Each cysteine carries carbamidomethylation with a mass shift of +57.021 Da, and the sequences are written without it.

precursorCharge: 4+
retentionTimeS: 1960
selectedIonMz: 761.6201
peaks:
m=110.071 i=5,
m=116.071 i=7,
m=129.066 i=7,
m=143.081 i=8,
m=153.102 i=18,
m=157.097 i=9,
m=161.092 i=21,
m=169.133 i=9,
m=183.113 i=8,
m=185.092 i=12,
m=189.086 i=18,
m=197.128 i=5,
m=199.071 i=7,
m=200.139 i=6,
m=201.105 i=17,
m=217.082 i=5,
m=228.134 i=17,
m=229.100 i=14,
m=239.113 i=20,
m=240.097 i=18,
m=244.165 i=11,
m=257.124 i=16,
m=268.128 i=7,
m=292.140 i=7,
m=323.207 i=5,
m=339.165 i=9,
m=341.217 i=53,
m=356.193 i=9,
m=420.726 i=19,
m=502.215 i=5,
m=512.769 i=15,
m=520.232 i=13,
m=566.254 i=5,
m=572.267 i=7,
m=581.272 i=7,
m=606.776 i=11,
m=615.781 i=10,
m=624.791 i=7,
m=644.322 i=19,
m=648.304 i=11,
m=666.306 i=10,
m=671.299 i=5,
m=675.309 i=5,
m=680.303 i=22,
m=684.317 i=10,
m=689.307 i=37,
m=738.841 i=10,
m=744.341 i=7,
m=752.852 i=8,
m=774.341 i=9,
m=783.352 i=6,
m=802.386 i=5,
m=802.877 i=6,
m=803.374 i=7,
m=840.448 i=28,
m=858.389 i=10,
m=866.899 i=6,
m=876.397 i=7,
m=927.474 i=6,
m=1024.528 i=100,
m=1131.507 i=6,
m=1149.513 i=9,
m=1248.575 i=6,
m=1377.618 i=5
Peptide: TSPMPGHPTASPTSSEVQQVPSPVSSEPPK
Chance of being right: 90%
Molecular formula: C130H207N35O47S
Error: -3.0 ppm
Matched intensity: 62%
Residues the ladder does not order: T1-S2, P3-P12, T13-S14, S15-E16, V17-V20, P23-V24, S25-E27, P29-K30
Interpreted peaks:
y2 +PK	244.17
y3 +P	341.22
y6 +SSE	644.32
y8 +PV	840.45
y8^2	420.73
y9 +S	927.47
y10 +P	1024.53
y10^2	512.77
b2 +TS	189.09
b12^2	581.27
b14^2 +TS	675.31
b16^2 +SE	783.35
y3-H2O	323.21
b3-H2O	268.13
b12-H2O^2	572.27
b14-H2O^2	666.31
b16-H2O^2	774.34
a2	161.09
internal SP-CO	157.10
internal VP-CO	169.13
internal SP	185.09
internal VP	197.13
internal SE-H2O	199.07
internal VQ-CO	200.14
internal PM-CO	201.11
internal SE	217.08
internal VQ	228.13
internal PM	229.10
internal QQ	257.12
internal PGH	292.14
internal VQQ	356.19
internal PTSSE	502.22
internal PMPGH	520.23
immonium H	110.07

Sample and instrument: The sample was taken from Homo sapiens. The protease used was trypsin. Fragmentation used: HCD.